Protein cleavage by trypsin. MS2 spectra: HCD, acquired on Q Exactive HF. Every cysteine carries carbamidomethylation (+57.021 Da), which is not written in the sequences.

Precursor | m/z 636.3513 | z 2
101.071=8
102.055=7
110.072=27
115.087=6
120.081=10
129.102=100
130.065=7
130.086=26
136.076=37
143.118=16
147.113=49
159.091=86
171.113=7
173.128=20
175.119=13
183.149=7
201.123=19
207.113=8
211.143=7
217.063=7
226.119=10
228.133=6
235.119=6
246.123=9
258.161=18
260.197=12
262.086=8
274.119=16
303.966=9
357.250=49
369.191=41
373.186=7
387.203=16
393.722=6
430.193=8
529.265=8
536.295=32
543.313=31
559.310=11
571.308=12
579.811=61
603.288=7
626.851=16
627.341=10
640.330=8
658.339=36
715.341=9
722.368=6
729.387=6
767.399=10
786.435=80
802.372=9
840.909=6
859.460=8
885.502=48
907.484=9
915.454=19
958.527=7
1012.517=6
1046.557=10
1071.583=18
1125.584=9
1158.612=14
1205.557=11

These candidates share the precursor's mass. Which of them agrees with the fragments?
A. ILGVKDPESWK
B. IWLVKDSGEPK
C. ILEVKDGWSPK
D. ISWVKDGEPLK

D, i.e. ISWVKDGEPLK. How many b and y ions does each candidate match? 4 for A, 5 for B, 4 for C and 18 for D.

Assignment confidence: 0.99
What each peak is:
m/z 129.102: y(1)-18
m/z 159.091: imm. W
m/z 786.435: y(7)
m/z 579.811: y(10)(2+)
m/z 357.250: y(3)
m/z 147.113: y(1)
m/z 885.502: y(8)
m/z 369.191: b(3)-18
m/z 658.339: y(6)
m/z 536.295: y(9)(2+)
m/z 543.313: y(5)
m/z 130.086: y(1)-17
m/z 173.128: a(2)
m/z 915.454: b(8)
m/z 201.123: b(2)
m/z 1071.583: y(9)
m/z 274.119: internal-SW
m/z 387.203: b(3)
m/z 1158.612: y(10)
m/z 260.197: y(2)
m/z 627.341: prec-18(2+)
m/z 246.123: internal-SW-28
m/z 1125.584: b(10)
m/z 430.193: internal-KDGE
m/z 640.330: y(6)-18
m/z 183.149: internal-PL-28
m/z 102.055: imm. E
m/z 373.186: internal-SWV
m/z 211.143: internal-PL
m/z 393.722: y(7)(2+)
m/z 1012.517: b(9)
m/z 729.387: b(6)